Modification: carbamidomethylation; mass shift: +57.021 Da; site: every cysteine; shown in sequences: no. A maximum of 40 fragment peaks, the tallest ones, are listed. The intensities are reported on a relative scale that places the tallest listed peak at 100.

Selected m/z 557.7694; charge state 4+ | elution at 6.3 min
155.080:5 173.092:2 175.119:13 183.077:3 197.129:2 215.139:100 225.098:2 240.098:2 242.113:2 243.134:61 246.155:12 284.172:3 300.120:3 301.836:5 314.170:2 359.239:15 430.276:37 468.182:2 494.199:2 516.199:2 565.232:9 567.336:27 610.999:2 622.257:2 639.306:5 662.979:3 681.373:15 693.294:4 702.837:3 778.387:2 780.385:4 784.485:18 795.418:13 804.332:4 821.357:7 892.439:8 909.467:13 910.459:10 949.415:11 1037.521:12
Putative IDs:
- LEAGPSDHQQQQNNNHAIAR (99%)
Modified residues: none; Elemental formula: C90H142N34O33; Calculated monoisotopic mass: 2227.0479 Da; Error: +0.3 ppm; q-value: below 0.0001; Protein match: Uncharacterized protein (SMACR_03215, A0A8S9A5P8); Location: 476-495; Taxon: Sordaria macrospora; Order not fixed by the main ion series: L1-E2, G4-Q11
Matched peaks: 175.119: y1; 246.155: y2; 359.239: y3; 430.276: y4; 567.336: y5; 284.172: y5^2+; 681.373: y6; 795.418: y7; 909.467: y8; 1037.521: y9; 243.134: b2; 314.170: b3; 778.387: y7-NH3; 892.439: y8-NH3; 702.837: y12-NH3^2+; 215.139: a2; 155.080: internal-GP; 242.113: internal-GPS; 300.120: internal-PSD; 468.182: internal-SDHQ; 565.232: internal-PSDHQ; 693.294: internal-PSDHQQ

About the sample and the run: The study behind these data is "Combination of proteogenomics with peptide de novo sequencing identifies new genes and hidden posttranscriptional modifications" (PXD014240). The biological source of the sample is Sordaria macrospora. Experimental condition: strain: R19027 (wild type); genotype: wild type; genome: PRJNA391581; material: mycelium; time: 7 days; medium: BMM liquid medium; method: trypsin digestion, pH 8. The protein sample was treated with trypsin for digestion.